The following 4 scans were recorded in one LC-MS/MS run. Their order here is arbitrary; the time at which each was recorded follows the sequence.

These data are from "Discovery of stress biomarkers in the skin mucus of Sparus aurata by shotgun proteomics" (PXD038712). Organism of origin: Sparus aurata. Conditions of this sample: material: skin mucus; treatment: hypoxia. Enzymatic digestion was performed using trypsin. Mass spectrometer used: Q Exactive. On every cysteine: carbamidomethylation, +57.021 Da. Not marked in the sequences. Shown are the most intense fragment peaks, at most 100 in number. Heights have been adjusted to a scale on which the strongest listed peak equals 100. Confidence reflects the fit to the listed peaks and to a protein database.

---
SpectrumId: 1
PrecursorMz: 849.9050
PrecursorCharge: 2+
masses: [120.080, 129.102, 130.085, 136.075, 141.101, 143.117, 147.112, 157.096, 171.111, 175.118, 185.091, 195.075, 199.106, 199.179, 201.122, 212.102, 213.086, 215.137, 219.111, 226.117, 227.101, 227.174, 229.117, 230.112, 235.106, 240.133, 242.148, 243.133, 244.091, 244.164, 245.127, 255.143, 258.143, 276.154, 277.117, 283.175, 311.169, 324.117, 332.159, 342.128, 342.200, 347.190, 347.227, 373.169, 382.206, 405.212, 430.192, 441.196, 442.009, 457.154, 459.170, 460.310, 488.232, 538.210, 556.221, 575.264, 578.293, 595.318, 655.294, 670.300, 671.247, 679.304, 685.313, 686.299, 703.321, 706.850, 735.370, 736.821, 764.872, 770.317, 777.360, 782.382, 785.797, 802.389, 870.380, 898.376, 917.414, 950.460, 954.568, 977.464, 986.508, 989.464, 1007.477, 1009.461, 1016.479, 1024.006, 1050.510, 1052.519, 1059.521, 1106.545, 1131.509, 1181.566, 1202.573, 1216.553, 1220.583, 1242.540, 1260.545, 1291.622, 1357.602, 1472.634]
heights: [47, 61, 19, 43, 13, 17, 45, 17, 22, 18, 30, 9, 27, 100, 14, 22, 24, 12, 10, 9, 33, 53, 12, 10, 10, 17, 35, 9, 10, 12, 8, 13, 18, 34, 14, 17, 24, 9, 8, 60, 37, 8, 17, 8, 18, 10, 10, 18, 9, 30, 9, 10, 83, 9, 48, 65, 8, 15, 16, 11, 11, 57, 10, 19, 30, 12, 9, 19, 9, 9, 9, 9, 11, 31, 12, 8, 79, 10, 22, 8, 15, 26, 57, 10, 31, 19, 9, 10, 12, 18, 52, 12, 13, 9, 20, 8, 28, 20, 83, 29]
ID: LLDPEDVDVQSPDEK, probability 99%
Peak assignments: a2 at 199.179, y4 at 488.232, y12 at 1357.602, y8 at 917.414, y5 at 575.264, y1-H2O at 129.102, internal-DPE at 342.128, y12++ at 679.304, b2 at 227.174, y10 at 1131.509, internal-PEDVD at 556.221, y1 at 147.112, b3 at 342.200, y2 at 276.154, internal-PE at 227.101, y7 at 802.389, y9 at 1016.479, y6 at 703.321, internal-SP at 185.091, internal-DPED at 457.154, y13 at 1472.634, y11 at 1260.545, internal-PE-CO at 199.106, internal-DP at 213.086, y1-NH3 at 130.085, y13++ at 736.821, y6-NH3 at 686.299, internal-PEDV at 441.196, y2-H2O at 258.143, internal-SP-CO at 157.096, internal-PEDVDV at 655.294, internal-LD-CO at 201.122, internal-LD at 229.117, y12-H2O++ at 670.300, y6-H2O at 685.313, internal-DVQS at 430.192, internal-EDVD at 459.170, b7 at 782.382, internal-DPE-H2O at 324.117, y11-H2O at 1242.540, y3-H2O at 373.169
RT (min): 79.1

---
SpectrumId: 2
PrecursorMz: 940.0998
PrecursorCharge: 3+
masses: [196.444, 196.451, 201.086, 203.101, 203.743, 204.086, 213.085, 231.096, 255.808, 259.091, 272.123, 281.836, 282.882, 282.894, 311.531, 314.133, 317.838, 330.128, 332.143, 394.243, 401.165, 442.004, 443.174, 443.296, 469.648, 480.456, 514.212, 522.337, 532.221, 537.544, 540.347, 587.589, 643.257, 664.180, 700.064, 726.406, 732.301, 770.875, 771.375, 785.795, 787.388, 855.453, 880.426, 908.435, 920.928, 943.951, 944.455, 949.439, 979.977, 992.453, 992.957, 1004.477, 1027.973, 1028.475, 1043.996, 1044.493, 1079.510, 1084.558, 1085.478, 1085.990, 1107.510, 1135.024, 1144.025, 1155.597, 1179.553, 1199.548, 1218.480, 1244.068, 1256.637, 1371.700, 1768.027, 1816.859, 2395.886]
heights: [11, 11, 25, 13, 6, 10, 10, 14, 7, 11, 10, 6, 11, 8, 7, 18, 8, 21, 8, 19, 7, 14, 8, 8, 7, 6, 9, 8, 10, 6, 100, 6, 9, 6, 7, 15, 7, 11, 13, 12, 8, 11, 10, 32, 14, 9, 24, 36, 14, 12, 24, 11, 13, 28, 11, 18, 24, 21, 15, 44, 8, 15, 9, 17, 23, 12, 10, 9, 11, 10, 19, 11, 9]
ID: TTEEAEAEAAGGETTNTATQEGEPPAKK, probability 99%
Peak assignments: y5 at 540.347, y18++ at 908.435, y22++ at 1079.510, y24++ at 1179.553, y10 at 1084.558, internal-EEA at 330.128, internal-PPAK at 394.243, y21++ iso1 at 1044.493, b3-H2O at 314.133, y11 at 1155.597, y23-H2O++ at 1135.024, y7 at 726.406, b2 at 203.101, y8 at 855.453, y21++ at 1043.996, y12 at 1256.637, internal-AEA at 272.123, b5 at 532.221, b6-H2O at 643.257, y23++ at 1144.025, b5-H2O at 514.212, y25++ at 1244.068, y19++ at 943.951, b4-H2O at 443.174, y4 at 443.296, b3 at 332.143, internal-EAEA at 401.165, b7 at 732.301
RT (min): 36.4

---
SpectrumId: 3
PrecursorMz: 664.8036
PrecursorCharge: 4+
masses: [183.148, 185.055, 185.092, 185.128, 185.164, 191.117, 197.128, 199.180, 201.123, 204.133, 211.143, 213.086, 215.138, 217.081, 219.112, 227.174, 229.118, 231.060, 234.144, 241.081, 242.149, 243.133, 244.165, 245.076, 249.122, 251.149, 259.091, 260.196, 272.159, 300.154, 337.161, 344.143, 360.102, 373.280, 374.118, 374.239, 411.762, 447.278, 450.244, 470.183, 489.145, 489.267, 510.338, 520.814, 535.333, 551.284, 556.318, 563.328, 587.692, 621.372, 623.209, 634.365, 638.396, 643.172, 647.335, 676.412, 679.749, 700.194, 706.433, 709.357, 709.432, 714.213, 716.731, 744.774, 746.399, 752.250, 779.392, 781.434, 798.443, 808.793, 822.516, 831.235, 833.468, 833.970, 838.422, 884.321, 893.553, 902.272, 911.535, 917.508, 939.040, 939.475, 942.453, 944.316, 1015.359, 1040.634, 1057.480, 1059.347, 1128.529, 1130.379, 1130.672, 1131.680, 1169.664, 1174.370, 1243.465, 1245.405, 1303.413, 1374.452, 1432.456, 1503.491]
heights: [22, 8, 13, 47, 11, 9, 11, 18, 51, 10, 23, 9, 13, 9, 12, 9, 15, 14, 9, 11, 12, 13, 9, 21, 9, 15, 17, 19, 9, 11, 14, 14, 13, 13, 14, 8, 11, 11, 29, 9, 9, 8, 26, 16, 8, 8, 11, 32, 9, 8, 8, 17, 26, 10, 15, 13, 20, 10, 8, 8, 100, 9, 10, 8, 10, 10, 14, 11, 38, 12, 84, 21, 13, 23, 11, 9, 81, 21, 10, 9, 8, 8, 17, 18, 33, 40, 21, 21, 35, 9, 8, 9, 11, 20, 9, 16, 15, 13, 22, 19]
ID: LADCDHDGMLDDEEFALAQHLIK, probability 99%
Peak assignments: y6 at 709.432, y7 at 822.516, y8 at 893.553, b2 at 185.128, b9 at 1015.359, internal-LAQH at 450.244, y4 at 510.338, y5 at 638.396, b12++ at 679.749, y2 at 260.196, y9++ at 520.814, internal-DEE at 374.118, internal-LDD at 344.143, internal-AQH at 337.161, internal-DDE at 360.102, y3 at 373.280, b14++ at 808.793, y10 at 1169.664, y8++ at 447.278, y7++ at 411.762, b3 at 300.154, b11 at 1243.465, a3 at 272.159, b8 at 884.321, internal-DDEE at 489.145, y5-NH3 at 621.372
Likely co-fragmented peptide: SLADYLDSMVSK/2 at m/z 664.82, with b2 at 201.123, y2 at 234.144, y5 at 551.284, y7 at 779.392, y8 at 942.453, y9 at 1057.480
RT (min): 139.2

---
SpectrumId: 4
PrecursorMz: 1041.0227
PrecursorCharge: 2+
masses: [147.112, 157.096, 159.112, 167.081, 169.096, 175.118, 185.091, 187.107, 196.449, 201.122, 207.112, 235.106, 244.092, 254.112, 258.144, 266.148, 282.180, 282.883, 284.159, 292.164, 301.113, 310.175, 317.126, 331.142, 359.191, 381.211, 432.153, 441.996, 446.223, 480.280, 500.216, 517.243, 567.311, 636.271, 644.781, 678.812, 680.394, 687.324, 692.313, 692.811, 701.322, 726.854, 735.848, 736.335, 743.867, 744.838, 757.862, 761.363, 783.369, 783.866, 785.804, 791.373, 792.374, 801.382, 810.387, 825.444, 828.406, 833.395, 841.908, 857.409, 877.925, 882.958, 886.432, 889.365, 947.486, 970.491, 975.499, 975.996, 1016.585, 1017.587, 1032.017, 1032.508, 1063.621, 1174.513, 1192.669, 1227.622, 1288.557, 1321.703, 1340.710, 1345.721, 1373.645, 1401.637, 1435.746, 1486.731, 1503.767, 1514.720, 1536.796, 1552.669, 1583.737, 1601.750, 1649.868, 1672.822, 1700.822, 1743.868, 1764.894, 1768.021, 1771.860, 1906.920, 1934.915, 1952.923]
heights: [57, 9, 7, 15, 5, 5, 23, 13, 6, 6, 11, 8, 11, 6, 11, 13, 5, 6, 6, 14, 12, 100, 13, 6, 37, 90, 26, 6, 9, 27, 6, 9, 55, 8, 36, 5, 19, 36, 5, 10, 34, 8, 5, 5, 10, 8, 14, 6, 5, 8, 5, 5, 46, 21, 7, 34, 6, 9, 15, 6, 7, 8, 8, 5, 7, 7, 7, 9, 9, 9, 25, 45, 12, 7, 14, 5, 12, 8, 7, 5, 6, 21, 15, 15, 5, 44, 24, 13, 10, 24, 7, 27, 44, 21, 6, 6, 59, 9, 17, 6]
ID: MGQDLTNEERNLLSVAYK, probability 99%
Peak assignments: y2 at 310.175, y3 at 381.211, b16 at 1771.860, y1 at 147.112, y5 at 567.311, b14-H2O++ at 792.374, p-NH3++ at 1032.508, b15 at 1700.822, b13 at 1514.720, b11++ at 644.781, b12++ at 701.322, y14++ at 825.444, y4 at 480.280, a15 at 1672.822, b4 at 432.153, p-H2O++ at 1032.017, b14 at 1601.750, y13 at 1536.796, a16 at 1743.868, b12 at 1401.637, b14++ at 801.382, y6 at 680.394, b17 at 1934.915, b15-H2O++ at 841.908, y12 at 1435.746, a13 at 1486.731, y10 at 1192.669, b13++ at 757.862, y2-H2O at 292.164, internal-SV at 187.107, b3 at 317.126, y9 at 1063.621, internal-GQD at 301.113, b11 at 1288.557, internal-QD at 244.092, internal-SVA at 258.144, internal-AY-CO at 207.112, b12-NH3++ at 692.811, b14-H2O at 1583.737, y17++ iso1 at 975.996, a17 at 1906.920, y11 at 1321.703, y15++ at 882.958, b16++ at 886.432, internal-AY at 235.106, b11-NH3++ at 636.271, b10 at 1174.513, b16-NH3++ at 877.925, y17++ at 975.499, internal-SV-CO at 159.112, y14 at 1649.868, internal-LS at 201.122, y15 at 1764.894, a12 at 1373.645, internal-SV-H2O at 169.096, b8 at 889.365, b12-H2O++ at 692.313
RT (min): 115.3